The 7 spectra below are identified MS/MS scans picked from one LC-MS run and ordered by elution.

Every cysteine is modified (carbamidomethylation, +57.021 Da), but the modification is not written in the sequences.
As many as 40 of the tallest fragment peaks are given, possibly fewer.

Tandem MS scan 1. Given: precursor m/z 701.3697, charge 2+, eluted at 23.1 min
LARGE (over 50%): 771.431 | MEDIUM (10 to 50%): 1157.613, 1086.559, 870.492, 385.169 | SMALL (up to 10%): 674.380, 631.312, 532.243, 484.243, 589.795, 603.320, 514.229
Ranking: {"FPASEVPPTETVK": "good, 90%"}
Explained peaks:
internal-PASEV	484.243
b5-H2O	514.229
b5	532.243
a6	603.320
b6	631.312
y6	674.380
y7	771.431
y8	870.492
y10	1086.559
y11	1157.613

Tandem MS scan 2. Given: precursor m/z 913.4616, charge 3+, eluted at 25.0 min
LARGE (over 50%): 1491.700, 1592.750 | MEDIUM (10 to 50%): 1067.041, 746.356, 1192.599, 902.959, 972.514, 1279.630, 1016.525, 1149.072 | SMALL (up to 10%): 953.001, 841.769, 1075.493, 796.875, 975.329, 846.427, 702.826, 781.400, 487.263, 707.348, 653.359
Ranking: {"VAGQSYTGAVLVTPDGSYPAEKDKER": "good, 90%"}
Explained peaks:
b7	707.348
y13++	746.356
y14++	796.875
y15++	846.427
y16++	902.959
y8	972.514
y19++	1016.525
y20++	1067.041
y11	1279.630
y13	1491.700
y14	1592.750

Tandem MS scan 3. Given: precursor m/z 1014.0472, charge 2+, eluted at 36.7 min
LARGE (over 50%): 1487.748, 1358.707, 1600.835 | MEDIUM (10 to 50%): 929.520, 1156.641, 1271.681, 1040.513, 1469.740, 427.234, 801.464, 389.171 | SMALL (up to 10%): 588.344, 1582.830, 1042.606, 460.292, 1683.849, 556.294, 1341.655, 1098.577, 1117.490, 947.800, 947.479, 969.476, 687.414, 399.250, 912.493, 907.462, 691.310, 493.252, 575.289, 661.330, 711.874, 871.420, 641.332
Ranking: {"LAEILESDNLQNVQALTR": "firm, 99%"}
Explained peaks:
y4	460.292
y5	588.344
y6	687.414
y7	801.464
y8-NH3	912.493
y8	929.520
y9	1042.606
b10	1098.577
y10	1156.641
y11	1271.681
y12-NH3	1341.655
y12	1358.707
y13-H2O	1469.740
y13	1487.748
y14-H2O	1582.830
y14	1600.835

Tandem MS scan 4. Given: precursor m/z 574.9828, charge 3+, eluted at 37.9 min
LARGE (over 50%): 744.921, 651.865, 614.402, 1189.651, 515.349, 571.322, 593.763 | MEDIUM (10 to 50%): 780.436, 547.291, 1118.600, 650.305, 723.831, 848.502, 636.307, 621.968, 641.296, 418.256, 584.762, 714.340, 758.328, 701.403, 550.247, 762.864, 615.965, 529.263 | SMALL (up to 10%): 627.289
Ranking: {"YASVIAEILREETTK": "good, 90%"}
Explained peaks:
y11++	651.865
y12++	701.403
y13++	744.921
y14++	780.436
y9	1118.600
y10	1189.651

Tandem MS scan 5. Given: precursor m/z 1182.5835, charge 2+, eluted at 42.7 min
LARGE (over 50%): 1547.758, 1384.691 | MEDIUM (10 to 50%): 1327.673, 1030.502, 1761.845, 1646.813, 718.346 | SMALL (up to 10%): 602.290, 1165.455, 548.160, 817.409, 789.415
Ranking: {"VGIFDADVYGPSLPTMVNPESR": "good, 90%"}
Explained peaks:
y5	602.290
b7	718.346
a8	789.415
b8	817.409
y9	1030.502
y12	1327.673
y13	1384.691
y14	1547.758
y15	1646.813
y16	1761.845

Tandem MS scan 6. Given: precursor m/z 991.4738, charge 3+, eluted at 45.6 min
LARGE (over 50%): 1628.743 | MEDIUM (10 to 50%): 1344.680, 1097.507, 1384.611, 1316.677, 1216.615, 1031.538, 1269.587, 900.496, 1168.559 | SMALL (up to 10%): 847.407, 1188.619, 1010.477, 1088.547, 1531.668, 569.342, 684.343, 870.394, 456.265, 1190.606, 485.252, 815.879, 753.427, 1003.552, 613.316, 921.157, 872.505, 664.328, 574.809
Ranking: {"DALRLPSFMGQQPFDTASYYAQFYR": "firm, 99%"}
Explained peaks:
b4	456.265
y3	485.252
b5	569.342
y4	613.316
b12-NH3++	664.328
y5	684.343
b7	753.427
y6	847.407
y14-NH3++	870.394
a8	872.505
b8	900.496
y7	1010.477
b9	1031.538
b10	1088.547
y8	1097.507
y9	1168.559
a11	1188.619
b11	1216.615
y10	1269.587
a12	1316.677
b12	1344.680
y11	1384.611
y12	1531.668
y13	1628.743

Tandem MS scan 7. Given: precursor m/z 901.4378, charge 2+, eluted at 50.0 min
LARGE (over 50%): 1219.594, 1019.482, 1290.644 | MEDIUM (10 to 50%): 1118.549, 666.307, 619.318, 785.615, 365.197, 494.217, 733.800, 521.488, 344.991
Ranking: {"[Gln->pyro-Glu]-QAISEATVDDAVAEIMR": "good, 90%"}
Explained peaks:
b5-H2O	494.217
y5	619.318
b7-H2O	666.307
y9	1019.482
y10	1118.549
y11	1219.594
y12	1290.644

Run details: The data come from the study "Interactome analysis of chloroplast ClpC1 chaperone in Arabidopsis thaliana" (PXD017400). Sample species: Arabidopsis thaliana. Digest: trypsin. Instrument of acquisition: Q Exactive.